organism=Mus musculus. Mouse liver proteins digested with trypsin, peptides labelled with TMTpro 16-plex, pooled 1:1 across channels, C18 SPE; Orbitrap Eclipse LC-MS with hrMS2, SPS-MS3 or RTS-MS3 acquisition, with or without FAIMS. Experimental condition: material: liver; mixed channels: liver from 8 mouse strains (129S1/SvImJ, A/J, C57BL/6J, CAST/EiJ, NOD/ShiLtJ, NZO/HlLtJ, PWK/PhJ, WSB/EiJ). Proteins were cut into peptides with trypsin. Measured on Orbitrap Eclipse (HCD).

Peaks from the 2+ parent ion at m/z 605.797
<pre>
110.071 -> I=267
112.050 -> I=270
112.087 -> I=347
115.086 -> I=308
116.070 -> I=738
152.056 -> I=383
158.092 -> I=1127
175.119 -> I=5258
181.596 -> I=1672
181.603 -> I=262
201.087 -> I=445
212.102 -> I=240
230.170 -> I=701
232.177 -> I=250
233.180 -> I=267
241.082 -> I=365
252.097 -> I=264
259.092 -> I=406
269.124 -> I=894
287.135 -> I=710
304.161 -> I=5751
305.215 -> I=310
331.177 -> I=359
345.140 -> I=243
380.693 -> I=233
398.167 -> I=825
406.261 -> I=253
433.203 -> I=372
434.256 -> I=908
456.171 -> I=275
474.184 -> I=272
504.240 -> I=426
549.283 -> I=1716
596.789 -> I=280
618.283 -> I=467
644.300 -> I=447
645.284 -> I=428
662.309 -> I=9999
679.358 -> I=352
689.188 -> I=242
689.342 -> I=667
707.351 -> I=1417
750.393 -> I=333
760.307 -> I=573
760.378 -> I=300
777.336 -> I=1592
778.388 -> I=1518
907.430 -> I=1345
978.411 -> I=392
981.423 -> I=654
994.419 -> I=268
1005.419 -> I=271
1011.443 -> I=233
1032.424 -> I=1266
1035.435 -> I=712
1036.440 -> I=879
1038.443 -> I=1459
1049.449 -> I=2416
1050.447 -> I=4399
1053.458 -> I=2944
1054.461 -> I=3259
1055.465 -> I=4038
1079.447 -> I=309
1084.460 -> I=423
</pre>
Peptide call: [+304.2071]-EDGTAEER
Confidence: 0.99
Competing matches: none found
Matched intensity: 53% | Cleavages seen: 6 of 7 | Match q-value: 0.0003 | Organism: Mus musculus | Observed mass: 1209.579 Da | Residues whose order the peaks leave open: G3-T4
Assignments: 112.087 [Imm-R-NH3] | 158.092 [y1-NH3+] | 175.119 [y1+] | 201.087 [AE internal] | 241.082 [EE-H2O internal] | 259.092 [EE internal] | 287.135 [y2-NH3+] | 304.161 [y2+] | 305.215 [cleaved tag] | 345.140 [DGTA internal] | 406.261 [a1+] | 433.203 [y3+] | 434.256 [b1+] | 504.240 [y4+] | 549.283 [b2+] | 596.789 [p-H2O++] | 644.300 [y6-H2O+] | 645.284 [y6-NH3+] | 662.309 [y6+] | 679.358 [a4+] | 689.342 [b4-H2O+] | 707.351 [b4+] | 750.393 [a5+] | 760.307 [y7-NH3+] | 760.378 [b5-H2O+] | 777.336 [y7+] | 778.388 [b5+] | 907.430 [b6+]